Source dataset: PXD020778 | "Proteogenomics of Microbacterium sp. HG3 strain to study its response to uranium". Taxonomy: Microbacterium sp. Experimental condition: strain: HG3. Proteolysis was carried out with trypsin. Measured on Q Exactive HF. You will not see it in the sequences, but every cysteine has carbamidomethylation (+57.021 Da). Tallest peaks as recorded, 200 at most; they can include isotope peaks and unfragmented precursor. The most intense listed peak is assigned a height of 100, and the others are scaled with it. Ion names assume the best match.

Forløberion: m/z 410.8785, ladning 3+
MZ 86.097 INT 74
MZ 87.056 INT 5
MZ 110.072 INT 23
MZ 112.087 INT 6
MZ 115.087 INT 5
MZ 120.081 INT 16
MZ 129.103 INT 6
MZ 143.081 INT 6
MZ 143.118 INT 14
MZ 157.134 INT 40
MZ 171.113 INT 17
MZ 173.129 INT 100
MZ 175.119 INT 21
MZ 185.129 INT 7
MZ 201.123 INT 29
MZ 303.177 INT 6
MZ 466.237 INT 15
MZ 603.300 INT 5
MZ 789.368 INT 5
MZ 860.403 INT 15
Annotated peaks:
mz,ion
86.097,Imm-L/I
110.072,Imm-H
112.087,Imm-R-NH3
115.087,int. AA-CO
143.081,int. AA
143.118,int. VA-CO
171.113,int. VA
173.129,a2
175.119,y1
201.123,b2
303.177,y3
466.237,y4
603.300,y5
789.368,y7
860.403,y8
Proposed peptide: SIVAAGEHYAGR
Posterior probability: 99%
Other contenders: none
Monoisotopic mass: 1229.6153 Da | Error: -1.3 ppm | Share of listed intensity explained: 82% | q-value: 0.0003 | Precursor neutral mass: 1229.614 Da